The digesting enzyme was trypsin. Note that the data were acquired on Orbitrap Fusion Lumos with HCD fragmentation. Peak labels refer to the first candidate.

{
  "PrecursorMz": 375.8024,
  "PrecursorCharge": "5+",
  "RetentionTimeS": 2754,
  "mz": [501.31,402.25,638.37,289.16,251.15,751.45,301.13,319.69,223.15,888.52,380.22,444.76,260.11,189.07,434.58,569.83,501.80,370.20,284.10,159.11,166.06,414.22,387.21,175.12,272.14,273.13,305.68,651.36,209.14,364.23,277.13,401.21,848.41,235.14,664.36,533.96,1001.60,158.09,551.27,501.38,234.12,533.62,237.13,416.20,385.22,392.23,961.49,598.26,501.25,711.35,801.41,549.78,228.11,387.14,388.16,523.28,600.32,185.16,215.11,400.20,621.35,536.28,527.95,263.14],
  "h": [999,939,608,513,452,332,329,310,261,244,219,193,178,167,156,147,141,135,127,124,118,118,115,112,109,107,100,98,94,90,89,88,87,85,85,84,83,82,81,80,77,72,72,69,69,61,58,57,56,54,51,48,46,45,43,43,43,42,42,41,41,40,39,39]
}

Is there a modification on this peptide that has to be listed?
No modifications to list.

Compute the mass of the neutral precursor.
(m/z − 1.00728) × 5 = 1873.976 Da.

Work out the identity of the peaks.
175.12: y1, 289.16: y3, 402.25: y4, 501.31: y5, 638.37: y6, 319.69: y6++, 751.45: y7, 888.52: y8, 444.76: y8++, 1001.60: y9, 569.83: y10++, 380.22: y10+++, 651.36: y11++, 434.58: y11+++, 189.07: b2, 260.11: b3, 388.16: b4, 158.09: y1-NH3, 215.11: y2-NH3, 272.14: y3-NH3, 385.22: y4-NH3, 621.35: y6-NH3, 209.14: int. HV-CO, 223.15: int. HL-CO, 235.14: int. VY-CO, 237.13: int. HV, 251.15: int. HL, 263.14: int. VY, 273.13: int. YH-CO, 301.13: int. YH, 364.23: int. LHI, 400.20: int. VYH, 414.22: int. YHL, 551.27: int. YHLH

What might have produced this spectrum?
1. MGAQSVYHLHIHVLGGR, very high

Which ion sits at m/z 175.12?
m/z 175.12 corresponds to y1, i.e. the last residue (R), charge 1+.

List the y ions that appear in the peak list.
y1, y3, y4, y5, y6, y7, y8, y9, y10 and y11.

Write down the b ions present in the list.
b2, b3 and b4.

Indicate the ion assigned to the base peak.
It is y5 at m/z 501.31: the last 5 residues (VLGGR), charge 1+.